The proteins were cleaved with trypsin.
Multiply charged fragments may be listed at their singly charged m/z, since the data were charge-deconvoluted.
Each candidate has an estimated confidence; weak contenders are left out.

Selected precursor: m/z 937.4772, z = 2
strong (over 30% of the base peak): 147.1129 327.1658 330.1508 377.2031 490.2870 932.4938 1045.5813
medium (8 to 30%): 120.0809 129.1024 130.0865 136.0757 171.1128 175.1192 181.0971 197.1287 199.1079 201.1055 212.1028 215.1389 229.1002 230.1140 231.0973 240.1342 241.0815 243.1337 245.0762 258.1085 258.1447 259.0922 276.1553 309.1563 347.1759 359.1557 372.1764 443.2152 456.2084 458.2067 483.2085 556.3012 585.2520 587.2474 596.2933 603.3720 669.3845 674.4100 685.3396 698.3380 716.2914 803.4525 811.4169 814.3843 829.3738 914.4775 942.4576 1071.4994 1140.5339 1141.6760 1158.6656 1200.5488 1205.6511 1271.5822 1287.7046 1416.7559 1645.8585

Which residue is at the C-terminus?
It is lysine (K).

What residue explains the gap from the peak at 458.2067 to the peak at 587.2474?
The residue mass of glutamate (E) is 129.0426, which matches the gap of 129.0407.

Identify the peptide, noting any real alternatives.
MPTQEELLEEALITEK (prob. 98%)

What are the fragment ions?
* 129.1024 = y1-H2O
* 130.0865 = y1-NH3
* 147.1129 = y1
* 171.1128 = internal PT-CO
* 181.0971 = internal PT-H2O
* 197.1287 = internal IT-H2O
* 199.1079 = internal PT
* 201.1055 = a2
* 212.1028 = internal TQ-H2O
* 215.1389 = internal IT
* 229.1002 = b2
* 230.1140 = internal TQ
* 231.0973 = internal TE
* 241.0815 = internal EE-H2O
* 243.1337 = internal EL
* 258.1085 = internal QE
* 258.1447 = y2-H2O
* 259.0922 = internal EE
* 276.1553 = y2
* 309.1563 = internal PTQ-H2O
* 327.1658 = internal PTQ
* 330.1508 = b3
* 359.1557 = internal TQE
* 372.1764 = internal EEL
* 377.2031 = y3
* 443.2152 = internal LEEA
* 456.2084 = internal PTQE
* 458.2067 = b4
* 490.2870 = y4
* 585.2520 = internal PTQEE
* 587.2474 = b5
* 603.3720 = y5
* 674.4100 = y6
* 698.3380 = internal PTQEEL
* 716.2914 = b6
* 803.4525 = y7
* 829.3738 = b7
* 914.4775 = y8-H2O
* 932.4938 = y8
* 942.4576 = b8
* 1045.5813 = y9
* 1071.4994 = b9
* 1158.6656 = y10
* 1200.5488 = b10
* 1271.5822 = b11
* 1287.7046 = y11
* 1416.7559 = y12
* 1645.8585 = y14

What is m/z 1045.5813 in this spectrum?
The ion observed at m/z 1045.5813 is y9. It represents the last 9 residues (LEEALITEK), charge 1+.

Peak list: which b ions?
b2, b3, b4, b5, b6, b7, b8, b9, b10 and b11.

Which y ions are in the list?
y1, y2, y3, y4, y5, y6, y7, y8, y9, y10, y11, y12 and y14.

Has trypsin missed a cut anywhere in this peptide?
No missed sites.